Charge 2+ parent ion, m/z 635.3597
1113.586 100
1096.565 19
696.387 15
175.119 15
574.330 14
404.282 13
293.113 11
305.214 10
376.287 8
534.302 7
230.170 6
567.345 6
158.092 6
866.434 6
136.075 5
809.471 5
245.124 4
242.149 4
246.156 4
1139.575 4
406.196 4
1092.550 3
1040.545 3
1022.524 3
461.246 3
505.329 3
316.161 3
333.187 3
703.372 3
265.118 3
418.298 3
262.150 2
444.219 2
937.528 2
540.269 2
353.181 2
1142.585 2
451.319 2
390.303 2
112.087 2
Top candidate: [+304.2071]-VYELQASR
Match confidence: almost certain
Alternative assignments: none in contention
Modifications: a TMTpro tag on the N-terminus
Molecular formula: C50[13C]7H93N13[15N]2O17
Calculated monoisotopic mass: 1268.7049 Da
Precursor mass error: -0.1 ppm
Bond coverage: 7 of 7
From protein: Eukaryotic translation initiation factor 3 subunit L (Eif3l, Q8QZY1)
Position in protein: 71-78
Protein's organism: Mus musculus
Measured neutral mass: 1268.705 Da
Order not fixed by the main ion series: none
Annotated peaks:
mz,ion
696.387,b3+
175.119,y1+
574.330,y5+
404.282,b1+
305.214,whole tag
376.287,a1+
567.345,b2+
158.092,y1-NH3+
866.434,y7+
136.075,immonium Y
809.471,b4+
245.124,y2-NH3+
406.196,int(YEL)
461.246,y4+
316.161,y3-NH3+
333.187,y3+
703.372,y6+
262.150,y2+
444.219,y4-NH3+
937.528,b5+
112.087,immonium R-NH3

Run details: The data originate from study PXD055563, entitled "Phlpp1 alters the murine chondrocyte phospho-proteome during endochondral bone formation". Species: Mus musculus. Sample conditions: material: chondrocytes; extract: total protein (unenriched); fraction: 03. Proteolysis: trypsin. The mass spectrometer used for acquisition was Orbitrap Fusion Lumos.